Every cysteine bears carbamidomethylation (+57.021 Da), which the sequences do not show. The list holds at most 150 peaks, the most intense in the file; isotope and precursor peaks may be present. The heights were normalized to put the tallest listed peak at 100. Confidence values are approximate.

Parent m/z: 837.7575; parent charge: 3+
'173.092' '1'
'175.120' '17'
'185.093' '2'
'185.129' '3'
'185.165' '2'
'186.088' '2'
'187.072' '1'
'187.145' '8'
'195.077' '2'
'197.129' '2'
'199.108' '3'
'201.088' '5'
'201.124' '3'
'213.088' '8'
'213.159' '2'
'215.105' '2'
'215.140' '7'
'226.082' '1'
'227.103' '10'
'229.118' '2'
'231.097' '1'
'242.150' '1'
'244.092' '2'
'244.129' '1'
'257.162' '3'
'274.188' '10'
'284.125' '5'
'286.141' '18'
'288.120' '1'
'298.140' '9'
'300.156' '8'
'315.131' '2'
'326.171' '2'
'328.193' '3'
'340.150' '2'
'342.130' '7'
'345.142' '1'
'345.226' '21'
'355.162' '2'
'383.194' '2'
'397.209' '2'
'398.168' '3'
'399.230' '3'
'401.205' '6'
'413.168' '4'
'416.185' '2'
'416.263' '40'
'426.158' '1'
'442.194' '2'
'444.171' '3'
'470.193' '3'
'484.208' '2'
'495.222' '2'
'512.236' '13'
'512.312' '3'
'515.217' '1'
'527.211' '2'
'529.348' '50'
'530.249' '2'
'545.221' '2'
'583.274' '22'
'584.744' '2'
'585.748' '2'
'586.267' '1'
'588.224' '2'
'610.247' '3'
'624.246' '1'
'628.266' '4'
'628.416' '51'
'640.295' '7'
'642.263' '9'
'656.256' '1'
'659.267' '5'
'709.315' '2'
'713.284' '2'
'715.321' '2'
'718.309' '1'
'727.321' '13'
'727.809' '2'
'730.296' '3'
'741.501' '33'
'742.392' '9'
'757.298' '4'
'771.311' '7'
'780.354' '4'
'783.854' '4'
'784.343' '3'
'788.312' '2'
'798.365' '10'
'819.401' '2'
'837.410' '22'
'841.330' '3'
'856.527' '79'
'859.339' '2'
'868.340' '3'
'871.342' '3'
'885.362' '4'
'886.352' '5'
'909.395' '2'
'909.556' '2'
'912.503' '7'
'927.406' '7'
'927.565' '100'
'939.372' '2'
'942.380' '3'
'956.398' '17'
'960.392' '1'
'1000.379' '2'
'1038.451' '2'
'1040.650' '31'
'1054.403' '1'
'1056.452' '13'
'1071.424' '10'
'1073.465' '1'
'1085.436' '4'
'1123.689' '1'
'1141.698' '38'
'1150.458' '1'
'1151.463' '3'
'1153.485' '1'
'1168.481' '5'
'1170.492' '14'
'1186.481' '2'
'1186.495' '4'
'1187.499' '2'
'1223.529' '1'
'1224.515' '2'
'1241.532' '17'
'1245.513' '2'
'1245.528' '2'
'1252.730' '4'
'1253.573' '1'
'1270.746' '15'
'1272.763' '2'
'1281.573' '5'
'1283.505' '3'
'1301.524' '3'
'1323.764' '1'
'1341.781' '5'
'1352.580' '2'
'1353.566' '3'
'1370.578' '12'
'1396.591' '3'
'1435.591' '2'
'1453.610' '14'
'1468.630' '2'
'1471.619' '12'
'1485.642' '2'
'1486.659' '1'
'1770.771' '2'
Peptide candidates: {"AVDPEAGSAEENAETLADLVLAAVR": "99%"}
Modified residues: none | Elemental formula: C106H175N29O41 | Calculated mass: 2510.2500 Da | Error: +0.3 ppm | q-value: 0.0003 | Precursor neutral mass: 2510.251 Da | Order taken from the database: A1-D3, S8-A9
Explained peaks: 173.092: internal-EA-CO; 175.120: y1; 185.093: internal-DP-CO; 185.129: internal-LA; 185.165: internal-LV-CO; 186.088: internal-NA; 187.072: internal-AD; 187.145: internal-TL-CO; 197.129: internal-TL-H2O; 199.108: internal-PE-CO; 201.088: internal-EA; 201.124: internal-DL-CO; 213.088: internal-DP; 213.159: internal-LV; 215.105: internal-VD; 215.140: internal-TL; 226.082: internal-EN-H2O; 227.103: internal-PE; 229.118: internal-DL; 231.097: internal-ET; 242.150: internal-AAV; 244.092: internal-EN; 257.162: y2-NH3; 274.188: y2; 286.141: b3; 288.120: internal-SAE; 298.140: internal-PEA; 300.156: internal-LAD; 315.131: internal-ENA; 342.130: internal-DPE; 345.142: internal-EAGS; 345.226: y3; 355.162: internal-PEAG; 383.194: b4; 401.205: internal-TLAD; 413.168: internal-DPEA; 416.263: y4; 442.194: internal-PEAGS; 444.171: internal-AEEN; 512.236: b5; 529.348: y5; 583.274: b6; 628.416: y6; 640.295: b7; 709.315: b8-H2O; 741.501: y7; 780.354: b9-H2O; 798.365: b9; 856.527: y8; 909.395: b10-H2O; 909.556: y9-H2O; 927.406: b10; 927.565: y9; 1038.451: b11-H2O; 1040.650: y10; 1056.452: b11; 1123.689: y11-H2O; 1141.698: y11; 1170.492: b12; 1223.529: b13-H2O; 1224.515: b13-NH3; 1241.532: b13; 1252.730: y12-H2O; 1270.746: y12; 1323.764: y13-H2O; 1341.781: y13; 1370.578: b14; 1453.610: b15-H2O; 1471.619: b15; 1770.771: b18

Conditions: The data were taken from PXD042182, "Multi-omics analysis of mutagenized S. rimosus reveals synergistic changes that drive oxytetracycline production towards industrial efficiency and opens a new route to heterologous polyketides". The sample analysed here came from Streptomyces rimosus subsp. rimosus. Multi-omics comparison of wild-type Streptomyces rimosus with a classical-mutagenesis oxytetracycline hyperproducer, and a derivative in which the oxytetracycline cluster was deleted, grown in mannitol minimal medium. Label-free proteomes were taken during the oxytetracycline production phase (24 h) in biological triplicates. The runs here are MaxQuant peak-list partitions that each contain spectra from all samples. The peptides come from proteins digested with trypsin. Run on Q Exactive HF. Processing: isotope clusters collapsed and converted to charge 1; other peaks left as measured.